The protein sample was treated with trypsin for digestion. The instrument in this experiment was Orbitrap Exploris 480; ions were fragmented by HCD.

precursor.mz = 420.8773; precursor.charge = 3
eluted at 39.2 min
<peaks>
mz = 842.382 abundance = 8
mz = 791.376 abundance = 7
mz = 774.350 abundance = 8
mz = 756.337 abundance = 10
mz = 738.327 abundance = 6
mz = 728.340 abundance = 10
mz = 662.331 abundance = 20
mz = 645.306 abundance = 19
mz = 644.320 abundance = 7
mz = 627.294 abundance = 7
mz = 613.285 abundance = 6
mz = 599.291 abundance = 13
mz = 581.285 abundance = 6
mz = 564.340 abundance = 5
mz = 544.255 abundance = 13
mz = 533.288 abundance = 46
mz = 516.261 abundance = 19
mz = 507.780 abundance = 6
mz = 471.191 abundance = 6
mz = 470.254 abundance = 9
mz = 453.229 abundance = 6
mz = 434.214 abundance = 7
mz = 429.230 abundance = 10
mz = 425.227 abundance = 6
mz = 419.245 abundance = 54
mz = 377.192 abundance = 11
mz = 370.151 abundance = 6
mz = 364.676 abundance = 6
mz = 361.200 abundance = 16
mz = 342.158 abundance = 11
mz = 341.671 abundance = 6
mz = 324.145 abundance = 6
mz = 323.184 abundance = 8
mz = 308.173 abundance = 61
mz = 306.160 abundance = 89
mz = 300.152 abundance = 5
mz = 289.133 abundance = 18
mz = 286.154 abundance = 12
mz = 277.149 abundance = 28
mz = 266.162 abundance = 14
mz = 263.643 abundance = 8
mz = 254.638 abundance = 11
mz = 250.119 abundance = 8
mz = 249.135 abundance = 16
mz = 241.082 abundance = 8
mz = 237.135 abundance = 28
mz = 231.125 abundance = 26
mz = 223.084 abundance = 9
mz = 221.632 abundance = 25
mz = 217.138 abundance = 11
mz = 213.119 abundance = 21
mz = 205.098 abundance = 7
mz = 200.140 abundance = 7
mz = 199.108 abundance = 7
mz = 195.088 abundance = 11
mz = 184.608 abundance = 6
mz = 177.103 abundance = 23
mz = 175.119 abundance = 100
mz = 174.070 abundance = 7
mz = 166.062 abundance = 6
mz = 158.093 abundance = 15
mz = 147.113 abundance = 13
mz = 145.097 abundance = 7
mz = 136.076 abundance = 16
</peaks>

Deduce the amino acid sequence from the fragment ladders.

The precursor appears at m/z 420.8773 with charge 3+; its neutral mass is 1259.610 Da.

y series read C-terminus first; origin at water plus a proton (19.018):
y1 175.119: +156.101 = R
y2 306.160: +131.041 = M
y3 419.245: +113.085 = L/I
y4 533.288: +114.043 = N
y5 662.331: +129.043 = E
y6 791.376: +129.045 = E
How far from the last y ion to MH+? 469.24 = an open gap

The b series goes from the N-terminus, and its starting value is a proton (1.007):
b2 266.162: +265.155 = a gap consistent with H + K
b3 323.184: +57.022 = G
b4 470.254: +147.070 = F
b5 599.291: +129.037 = E
b6 728.340: +129.049 = E
b7 842.382: +114.042 = N
(MH+ - H2O) less the final b ion: 400.22 = an open gap

Putting the steps together: <gap 265.155>GFEENLMR. This is not a full sequence. L stands for leucine or isoleucine, which have the same mass.

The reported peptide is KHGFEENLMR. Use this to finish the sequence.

Gap 265.155 -> KH (265.154)
Its calculated mass is 1259.608 Da, and the precursor gives 1259.610.

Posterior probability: 99%
Ion assignments: 175.119 y1, 306.160 y2, 419.245 y3, 533.288 y4, 662.331 y5, 791.376 y6, 266.162 b2, 323.184 b3, 470.254 b4, 599.291 b5, 300.152 b5++, 728.340 b6, 364.676 b6++, 842.382 b7, 158.093 y1-NH3, 289.133 y2-NH3, 516.261 y4-NH3, 644.320 y5-H2O, 645.306 y5-NH3, 774.350 y6-NH3, 249.135 b2-NH3, 453.229 b4-NH3, 581.285 b5-H2O, 177.103 int(GF-CO), 195.088 int(HG), 205.098 int(GF), 342.158 int(HGF)